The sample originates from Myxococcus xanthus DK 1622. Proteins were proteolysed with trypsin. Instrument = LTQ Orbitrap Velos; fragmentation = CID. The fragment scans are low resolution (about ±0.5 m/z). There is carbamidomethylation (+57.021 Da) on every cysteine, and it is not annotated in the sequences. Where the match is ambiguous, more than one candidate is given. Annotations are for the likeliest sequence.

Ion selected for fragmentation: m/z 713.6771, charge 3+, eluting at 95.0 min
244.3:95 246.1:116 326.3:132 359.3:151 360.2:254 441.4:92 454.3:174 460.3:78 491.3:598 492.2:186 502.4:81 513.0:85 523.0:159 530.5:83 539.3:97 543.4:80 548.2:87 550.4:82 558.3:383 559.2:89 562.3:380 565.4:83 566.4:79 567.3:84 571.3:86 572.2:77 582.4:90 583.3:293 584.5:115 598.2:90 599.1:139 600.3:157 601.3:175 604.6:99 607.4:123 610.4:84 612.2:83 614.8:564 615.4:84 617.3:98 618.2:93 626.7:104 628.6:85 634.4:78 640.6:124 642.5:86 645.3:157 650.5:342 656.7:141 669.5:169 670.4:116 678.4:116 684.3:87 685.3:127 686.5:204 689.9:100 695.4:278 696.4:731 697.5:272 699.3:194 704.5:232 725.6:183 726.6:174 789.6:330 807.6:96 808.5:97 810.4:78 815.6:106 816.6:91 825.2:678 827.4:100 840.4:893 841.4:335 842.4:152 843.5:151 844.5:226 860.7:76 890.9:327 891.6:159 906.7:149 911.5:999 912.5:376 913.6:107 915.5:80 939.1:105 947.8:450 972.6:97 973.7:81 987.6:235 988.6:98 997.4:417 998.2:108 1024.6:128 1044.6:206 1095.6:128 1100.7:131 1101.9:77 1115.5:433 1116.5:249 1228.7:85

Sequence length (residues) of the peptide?
Its length is 20 residues.

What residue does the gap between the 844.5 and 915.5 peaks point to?
The spacing of 71.0 matches alanine (A), whose residue mass is 71.0.

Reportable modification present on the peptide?
No modifications to list.

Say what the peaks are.
360.2 -> y3, 491.3 -> y4, 562.3 -> y5, 840.4 -> y7, 911.5 -> y8, 1024.6 -> y9, 1095.6 -> y10, 548.2 -> y10^2, 246.1 -> b2, 460.3 -> b4, 645.3 -> b6, 844.5 -> b8, 915.5 -> b9, 523.0 -> b10^2, 1115.5 -> b11, 558.3 -> b11^2, 614.8 -> b12^2, 650.5 -> b13^2, 789.6 -> b15^2, 825.2 -> b16^2, 997.4 -> b19^2, 827.4 -> b8-NH3, 617.3 -> a6, 947.8 -> y18^2 or b18^2, 492.2 -> y4+i, 841.4 -> y7+i, 912.5 -> y8+i, 1116.5 -> b11+i

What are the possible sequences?
NMLTNAAQAEAIADYAMNVK
Assignment confidence: secure, 99%
Not ruled out: none

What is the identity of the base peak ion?
The ion at m/z 911.5 is y8, corresponding to the last 8 residues (ADYAMNVK), charge 1+.

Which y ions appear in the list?
y3, y4, y5, y7, y8, y9 and y10.